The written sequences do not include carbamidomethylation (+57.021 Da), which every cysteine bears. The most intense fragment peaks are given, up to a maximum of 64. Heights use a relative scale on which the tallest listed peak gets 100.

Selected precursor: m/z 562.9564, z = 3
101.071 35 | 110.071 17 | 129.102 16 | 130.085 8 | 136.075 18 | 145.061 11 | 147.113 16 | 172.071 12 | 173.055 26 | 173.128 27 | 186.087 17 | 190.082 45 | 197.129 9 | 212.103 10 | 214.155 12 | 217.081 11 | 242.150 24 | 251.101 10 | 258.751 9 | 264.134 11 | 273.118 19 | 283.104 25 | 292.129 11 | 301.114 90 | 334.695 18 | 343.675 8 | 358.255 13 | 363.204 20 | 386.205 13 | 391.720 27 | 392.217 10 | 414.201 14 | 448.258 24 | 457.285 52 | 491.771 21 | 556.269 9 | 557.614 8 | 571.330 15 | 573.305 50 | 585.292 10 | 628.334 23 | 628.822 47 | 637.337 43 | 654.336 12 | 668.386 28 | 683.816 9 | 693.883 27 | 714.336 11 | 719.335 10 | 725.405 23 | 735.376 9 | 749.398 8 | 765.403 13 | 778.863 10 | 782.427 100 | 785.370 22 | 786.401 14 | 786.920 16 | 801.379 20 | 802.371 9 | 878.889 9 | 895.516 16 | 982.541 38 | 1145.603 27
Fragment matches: y1 at 147.11, y4 at 457.29, y5 at 571.33, y6 at 668.39, y6^2+ at 334.70, y7 at 725.41, y7^2+ at 363.20, y8 at 782.43, y8^2+ at 391.72, y9 at 895.52, y9^2+ at 448.26, y10 at 982.54, y10^2+ at 491.77, y11 at 1145.60, y11^2+ at 573.31, y12^2+ at 637.34, y13^2+ at 693.88, b2 at 173.06, b3 at 301.11, b4 at 414.20, y1-H2O at 129.10, y1-NH3 at 130.09, y8-NH3 at 765.40, y12-H2O^2+ at 628.33, y12-NH3^2+ at 628.82, y14-NH3^2+ at 749.40, b3-H2O at 283.10, a2 at 145.06, a3 at 273.12, a4 at 386.21, internal GQ at 186.09, internal PN at 212.10, internal QI-CO at 214.16, internal QI at 242.15, internal YS at 251.10, internal QY-CO at 264.13, internal QY at 292.13, immonium Q at 101.07, immonium Y at 136.08
Shortlist:
* N(+0.98)GQIQYSIGGPNPGRK (90%)
* NGQ(+0.98)IQYSIGGPNPGRK (10%)
Calculated mass: 1685.8485 Da
Mass error: -0.7 ppm
Cleavages seen: 12 of 15
Protein: NHL repeat-containing protein 2 (NHLRC2, Q8NBF2)
Position in protein: 254-269
Measured neutral mass: 1685.847 Da

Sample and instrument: Taxonomy: Homo sapiens. Proteins were proteolysed with trypsin. The fragments were produced by HCD.